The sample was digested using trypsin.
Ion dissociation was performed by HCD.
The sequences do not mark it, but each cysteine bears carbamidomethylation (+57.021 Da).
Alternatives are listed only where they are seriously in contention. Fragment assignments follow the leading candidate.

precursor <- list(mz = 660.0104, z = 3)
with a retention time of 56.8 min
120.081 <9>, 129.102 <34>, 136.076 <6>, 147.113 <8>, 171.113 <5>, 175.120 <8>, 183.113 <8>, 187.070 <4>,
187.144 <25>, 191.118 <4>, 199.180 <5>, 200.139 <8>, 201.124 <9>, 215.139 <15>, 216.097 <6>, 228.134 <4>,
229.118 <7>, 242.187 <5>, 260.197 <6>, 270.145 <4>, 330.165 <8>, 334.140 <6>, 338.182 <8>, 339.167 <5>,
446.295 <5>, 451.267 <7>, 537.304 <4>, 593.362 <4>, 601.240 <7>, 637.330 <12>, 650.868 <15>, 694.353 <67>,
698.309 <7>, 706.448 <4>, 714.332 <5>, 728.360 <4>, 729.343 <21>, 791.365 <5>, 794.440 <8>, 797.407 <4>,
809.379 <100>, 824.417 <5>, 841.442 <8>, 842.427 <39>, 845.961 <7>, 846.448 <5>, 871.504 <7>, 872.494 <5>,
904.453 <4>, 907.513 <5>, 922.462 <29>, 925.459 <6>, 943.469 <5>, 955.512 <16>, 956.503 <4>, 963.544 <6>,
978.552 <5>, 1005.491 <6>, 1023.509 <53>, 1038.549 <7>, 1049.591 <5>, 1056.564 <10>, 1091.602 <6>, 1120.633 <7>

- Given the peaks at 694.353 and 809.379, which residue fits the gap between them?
  For a gap of 115.026, the match is aspartate (D), with residue mass 115.027.

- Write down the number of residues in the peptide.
  Number of residues: 18.

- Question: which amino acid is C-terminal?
  Arginine, written R.

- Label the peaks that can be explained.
  175.12 y1 +R | 338.18 y2 +Y | 451.27 y3 +I | 637.33 y5 +GE | 694.35 y6 +G | 809.38 y7 +D | 922.46 y8 +L | 1023.51 y9 +T | 242.19 b2 +IK | 729.34 b7 | 842.43 b8 +L | 955.51 b9 +I | 1056.56 b10 +T | 339.17 y6-NH3++ | 791.37 y7-H2O | 904.45 y8-H2O | 1005.49 y9-H2O | 824.42 b8-H2O | 1038.55 b10-H2O | 187.07 internal GE | 187.14 internal IT-CO | 201.12 internal DL-CO | 215.14 internal IT | 229.12 internal DL | 330.17 internal TLD | 136.08 Imm-Y

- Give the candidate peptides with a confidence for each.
  IKN(+0.98)GEADLITLDGGEIYR
Probability: 90%

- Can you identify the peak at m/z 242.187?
  The ion at m/z 242.187 is b2, corresponding to the first 2 residues (IK), charge 1+.